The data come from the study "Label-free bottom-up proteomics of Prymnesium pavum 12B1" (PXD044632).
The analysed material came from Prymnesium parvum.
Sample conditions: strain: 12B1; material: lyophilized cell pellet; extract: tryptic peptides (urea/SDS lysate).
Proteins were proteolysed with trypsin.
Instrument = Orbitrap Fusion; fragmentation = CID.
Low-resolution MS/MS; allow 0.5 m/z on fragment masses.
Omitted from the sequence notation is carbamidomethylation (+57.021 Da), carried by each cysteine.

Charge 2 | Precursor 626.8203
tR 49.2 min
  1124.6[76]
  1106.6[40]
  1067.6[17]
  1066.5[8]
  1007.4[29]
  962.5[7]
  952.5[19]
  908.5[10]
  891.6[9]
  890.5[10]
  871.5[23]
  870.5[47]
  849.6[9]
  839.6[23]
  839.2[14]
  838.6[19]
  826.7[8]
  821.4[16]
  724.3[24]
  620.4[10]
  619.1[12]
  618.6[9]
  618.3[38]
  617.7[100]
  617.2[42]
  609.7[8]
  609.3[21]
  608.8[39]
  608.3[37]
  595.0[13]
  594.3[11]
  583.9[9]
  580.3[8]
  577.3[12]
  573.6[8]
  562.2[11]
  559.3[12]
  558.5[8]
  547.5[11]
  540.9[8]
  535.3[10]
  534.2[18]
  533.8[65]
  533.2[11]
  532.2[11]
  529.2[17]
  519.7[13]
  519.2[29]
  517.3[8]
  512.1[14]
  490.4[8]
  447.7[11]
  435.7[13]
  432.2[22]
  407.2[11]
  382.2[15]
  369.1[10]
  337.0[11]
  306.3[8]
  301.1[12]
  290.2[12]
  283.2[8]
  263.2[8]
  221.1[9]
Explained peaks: 283.2 -> b3-H2O, 301.1 -> b3, 432.2 -> y4, 512.1 -> b5-NH3, 529.2 -> b5, 534.2 -> y9²⁺, 617.7 -> parent-H2O²⁺, 724.3 -> y6, 821.4 -> b7, 839.6 -> y7, 890.5 -> b8-H2O, 908.5 -> b8, 952.5 -> y8, 1007.4 -> b9, 1067.6 -> y9, 1106.6 -> b10, 1124.6 -> y10
Assignment: KGDIDYESVVK
ID confidence: secure
PTMs: none
Molecular formula: C55H89N13O20
Calculated mass: 1251.6347 Da
Error: -6.9 ppm
Intensity explained: 38%
Source protein: AAA+ ATPase domain-containing protein (AB1Y20_019606, A0AB34JUY0)
Species: Prymnesium parvum
Measured neutral mass: 1251.626 Da